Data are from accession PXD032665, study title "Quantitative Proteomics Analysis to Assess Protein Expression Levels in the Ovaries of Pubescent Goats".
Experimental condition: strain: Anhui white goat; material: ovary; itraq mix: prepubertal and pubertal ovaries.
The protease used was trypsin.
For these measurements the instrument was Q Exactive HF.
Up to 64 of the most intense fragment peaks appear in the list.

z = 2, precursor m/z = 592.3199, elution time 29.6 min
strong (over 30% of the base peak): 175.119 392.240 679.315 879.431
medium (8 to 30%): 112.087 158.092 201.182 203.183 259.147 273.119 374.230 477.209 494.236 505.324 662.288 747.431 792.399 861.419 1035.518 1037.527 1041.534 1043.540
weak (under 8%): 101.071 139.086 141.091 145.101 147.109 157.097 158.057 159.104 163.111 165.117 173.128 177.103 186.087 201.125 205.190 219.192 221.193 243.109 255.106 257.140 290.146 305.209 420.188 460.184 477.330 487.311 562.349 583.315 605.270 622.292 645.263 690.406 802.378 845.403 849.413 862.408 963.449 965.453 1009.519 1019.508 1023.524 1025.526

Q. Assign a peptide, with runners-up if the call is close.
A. [+304.2054]-SIGQGFDR
Confidence in the match: 0.99
Lower-ranked matches: none found

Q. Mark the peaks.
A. imm Q 101.071; imm R-NH3 112.087; y1-NH3+ 158.092; y1+ 175.119; int. GQ 186.087; int. GQG 243.109; y2-NH3+ 273.119; y2+ 290.146; b1+ 392.240; y3-NH3+ 420.188; y4-NH3+ 477.209; a2+ 477.330; b2-H2O+ 487.311; y4+ 494.236; b2+ 505.324; b3+ 562.349; precursor-H2O++ 583.315; y5-NH3+ 605.270; y5+ 622.292; y6-NH3+ 662.288; y6+ 679.315; b4+ 690.406; b5+ 747.431; y7+ 792.399; b7+ 1009.519

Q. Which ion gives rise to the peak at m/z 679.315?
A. m/z 679.315 is labelled y6+, which refers to the last 6 residues (GQGFDR), charge 1+.